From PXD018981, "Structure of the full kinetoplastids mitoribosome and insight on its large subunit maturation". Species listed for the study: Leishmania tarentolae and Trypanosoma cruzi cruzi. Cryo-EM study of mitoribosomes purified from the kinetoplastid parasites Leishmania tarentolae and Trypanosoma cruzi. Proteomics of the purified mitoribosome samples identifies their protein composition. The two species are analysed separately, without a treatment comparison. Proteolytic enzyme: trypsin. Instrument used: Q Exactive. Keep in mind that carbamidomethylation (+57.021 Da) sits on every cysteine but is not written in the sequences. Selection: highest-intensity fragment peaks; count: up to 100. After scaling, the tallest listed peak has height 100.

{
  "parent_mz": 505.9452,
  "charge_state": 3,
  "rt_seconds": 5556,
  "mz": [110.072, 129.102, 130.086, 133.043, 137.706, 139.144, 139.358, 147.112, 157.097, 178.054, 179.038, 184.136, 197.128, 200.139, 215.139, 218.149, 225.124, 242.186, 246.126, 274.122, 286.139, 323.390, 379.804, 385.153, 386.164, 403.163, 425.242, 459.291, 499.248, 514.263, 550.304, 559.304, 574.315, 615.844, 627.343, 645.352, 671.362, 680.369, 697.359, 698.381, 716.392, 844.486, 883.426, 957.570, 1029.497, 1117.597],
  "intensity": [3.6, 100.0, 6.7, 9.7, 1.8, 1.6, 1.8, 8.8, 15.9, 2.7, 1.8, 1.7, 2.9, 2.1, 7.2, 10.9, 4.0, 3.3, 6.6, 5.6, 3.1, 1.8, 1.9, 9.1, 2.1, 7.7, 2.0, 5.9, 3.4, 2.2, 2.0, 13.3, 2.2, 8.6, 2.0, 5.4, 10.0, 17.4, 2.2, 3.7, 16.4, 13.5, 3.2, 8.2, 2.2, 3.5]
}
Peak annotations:
y_1: 147.11
y_2: 218.15
y_4: 459.29
y_5: 574.32
y_6: 645.35
y_7: 716.39
y_8: 844.49
y_9: 957.57
y_10: 1117.60
y_10++: 559.30
y_11++: 615.84
y_12++: 680.37
b_2: 157.10
b_3: 286.14
y_1-NH3: 130.09
y_2-H2O: 200.14
y_6-H2O: 627.34
y_7-H2O: 698.38
y_10-H2O++: 550.30
y_12-H2O++: 671.36
a_2: 129.10
internal-LK: 242.19
internal-LC-CO: 246.13
internal-LC: 274.12
internal-ELC-H2O: 385.15
internal-AADQ: 386.16
internal-ELC: 403.16
imm. C(cam): 133.04
Possible identities:
#1 GVELCLKAADQLAK	99%
Explained intensity: 86%
Measured neutral mass: 1514.814 Da